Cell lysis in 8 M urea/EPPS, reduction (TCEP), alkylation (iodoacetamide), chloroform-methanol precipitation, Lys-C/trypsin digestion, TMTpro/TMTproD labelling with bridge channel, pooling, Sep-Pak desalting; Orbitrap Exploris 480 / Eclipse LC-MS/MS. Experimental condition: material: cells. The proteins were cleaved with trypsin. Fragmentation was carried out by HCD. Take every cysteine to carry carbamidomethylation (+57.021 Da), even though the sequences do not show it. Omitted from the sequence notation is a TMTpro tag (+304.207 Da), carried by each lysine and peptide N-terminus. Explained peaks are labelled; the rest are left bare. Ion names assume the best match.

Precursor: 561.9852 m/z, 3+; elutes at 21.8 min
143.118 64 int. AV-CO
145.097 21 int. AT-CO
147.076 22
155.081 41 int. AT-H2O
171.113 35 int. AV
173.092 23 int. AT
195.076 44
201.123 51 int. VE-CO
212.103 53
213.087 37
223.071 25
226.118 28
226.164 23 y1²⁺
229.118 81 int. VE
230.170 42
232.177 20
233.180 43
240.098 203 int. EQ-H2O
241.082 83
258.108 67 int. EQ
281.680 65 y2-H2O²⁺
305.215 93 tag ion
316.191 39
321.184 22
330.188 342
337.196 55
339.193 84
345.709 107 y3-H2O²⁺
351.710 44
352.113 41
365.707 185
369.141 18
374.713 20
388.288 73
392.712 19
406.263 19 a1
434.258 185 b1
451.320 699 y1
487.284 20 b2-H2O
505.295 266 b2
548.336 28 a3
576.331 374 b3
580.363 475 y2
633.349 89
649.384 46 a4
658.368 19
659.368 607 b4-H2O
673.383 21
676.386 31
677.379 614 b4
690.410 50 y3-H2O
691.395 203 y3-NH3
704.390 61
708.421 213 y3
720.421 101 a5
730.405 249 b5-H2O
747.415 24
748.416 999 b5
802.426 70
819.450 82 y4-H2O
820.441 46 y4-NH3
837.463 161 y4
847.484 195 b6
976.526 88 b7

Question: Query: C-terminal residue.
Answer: Lysine (K).

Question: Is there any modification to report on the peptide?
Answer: No, none.

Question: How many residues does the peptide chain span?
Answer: The peptide is 10 residues long.

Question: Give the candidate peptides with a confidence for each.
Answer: EAATAVEQEK (near certain, 99%)